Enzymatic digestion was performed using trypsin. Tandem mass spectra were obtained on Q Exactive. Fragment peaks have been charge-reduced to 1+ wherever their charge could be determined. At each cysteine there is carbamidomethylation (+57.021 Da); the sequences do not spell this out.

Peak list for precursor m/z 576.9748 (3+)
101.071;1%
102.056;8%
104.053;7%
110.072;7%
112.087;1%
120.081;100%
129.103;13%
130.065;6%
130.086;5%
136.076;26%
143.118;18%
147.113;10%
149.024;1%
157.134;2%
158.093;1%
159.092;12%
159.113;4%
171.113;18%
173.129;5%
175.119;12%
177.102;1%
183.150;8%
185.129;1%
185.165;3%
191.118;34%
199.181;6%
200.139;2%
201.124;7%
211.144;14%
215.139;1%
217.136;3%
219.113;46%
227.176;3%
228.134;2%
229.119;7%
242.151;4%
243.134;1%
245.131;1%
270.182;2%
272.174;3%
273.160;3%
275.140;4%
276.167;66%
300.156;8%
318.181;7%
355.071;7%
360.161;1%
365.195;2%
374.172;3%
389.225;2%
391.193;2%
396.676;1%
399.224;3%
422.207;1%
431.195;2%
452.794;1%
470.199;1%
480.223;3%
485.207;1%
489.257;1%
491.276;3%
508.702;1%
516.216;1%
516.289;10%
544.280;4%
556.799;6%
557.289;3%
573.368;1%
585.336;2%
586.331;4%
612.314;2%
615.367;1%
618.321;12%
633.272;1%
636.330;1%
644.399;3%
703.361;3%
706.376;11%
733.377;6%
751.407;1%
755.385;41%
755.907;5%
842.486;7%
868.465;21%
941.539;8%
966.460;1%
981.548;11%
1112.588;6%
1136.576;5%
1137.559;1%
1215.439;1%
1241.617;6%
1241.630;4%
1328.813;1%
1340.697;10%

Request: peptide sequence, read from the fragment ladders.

Precursor (3+) at m/z 576.9748: neutral mass 1727.903 Da.

Stepping through the y ions from the C-terminus, beginning from water plus a proton (19.018):
y1 175.119: +156.101 = R
y2 276.167: +101.048 = T
y3 391.193: +115.026 = D
y5 618.321: +227.128 = perhaps A + R, or L/I + N, or Q + V (order unknown)
y6 755.385: +137.064 = H
y7 868.465: +113.080 = L/I
y8 981.548: +113.083 = L/I
y9 1112.588: +131.040 = M
y10 1241.630: +129.042 = E
y11 1340.697: +99.067 = V
From the final y ion to the full peptide (MH+): 388.21 = an unassigned stretch

b ladder from the N-terminus, baseline proton = 1.007:
b2 219.113: +218.106 = perhaps A + F (order unknown)
b3 318.181: +99.068 = V

Given the precursor mass, the b ion at 318.181 and the y ion at 1340.697 break bonds that are 71.04 apart: A

Sequence with mass gaps: <gap 218.106>VAVEMLLH<gap 227.128>DTR. L = Leu or Ile.

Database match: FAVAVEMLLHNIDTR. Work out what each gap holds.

FA accounts for the 218.106 gap (calc. 218.106).
NI accounts for the 227.128 gap (calc. 227.127).
Its calculated mass is 1727.903 Da, and the precursor gives 1727.903.

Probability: 99%
What each peak is:
120.081: Imm-F
276.167: y(2)
219.113: b(2)
755.385: y(6)
191.118: a(2)
868.465: y(7)
143.118: internal AV-CO
171.113: internal AV
618.321: y(5)
175.119: y(1)
981.548: y(8)
706.376: y(12)++
1340.697: y(11)
300.156: internal AVE
102.056: Imm-E
104.053: Imm-M
201.124: internal VE-CO
110.072: Imm-H
318.181: b(3)
229.119: internal VE
199.181: internal LL-CO
1112.588: y(9)
556.799: y(9)++
755.907: y(13)++
1241.630: y(10)
242.151: internal AVA
480.223: internal HNID
399.224: internal VAVE
217.136: internal ML-CO
491.276: y(8)++
227.176: internal LL
374.172: y(3)-NH3
200.139: internal NI-CO
431.195: internal AVEM
270.182: internal VAV
391.193: y(3)
612.314: y(10)-H2O++
228.134: internal NI
365.195: internal LHN
158.093: y(1)-NH3
360.161: internal VEM
112.087: Imm-R-NH3
245.131: internal ML